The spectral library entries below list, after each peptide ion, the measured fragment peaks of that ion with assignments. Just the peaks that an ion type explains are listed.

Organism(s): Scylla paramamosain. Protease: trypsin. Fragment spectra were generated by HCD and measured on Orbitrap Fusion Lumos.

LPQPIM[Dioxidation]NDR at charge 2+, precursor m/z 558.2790
101.07   7 immonium Q
158.09   3 y(1)-NH3
175.12   26 y(1)
183.15   10 a(2)
198.12   9 int PQ-CO
211.14   7 b(2)
226.12   20 int PQ
321.19   4 b(3)-H2O
339.20   3 b(3)
389.18   6 y(6)(2+)
404.19   2 y(3)
444.20   10 y(7)-H2O(2+)
493.22   3 y(8)-NH3(2+)
567.22   8 y(4)
680.30   10 y(5)
760.33   5 y(6)-NH3
777.35   100 y(6)
887.40   4 y(7)-H2O
888.39   14 y(7)-NH3
905.41   10 y(7)
1002.46   5 y(8)
Estimated confidence: 0.90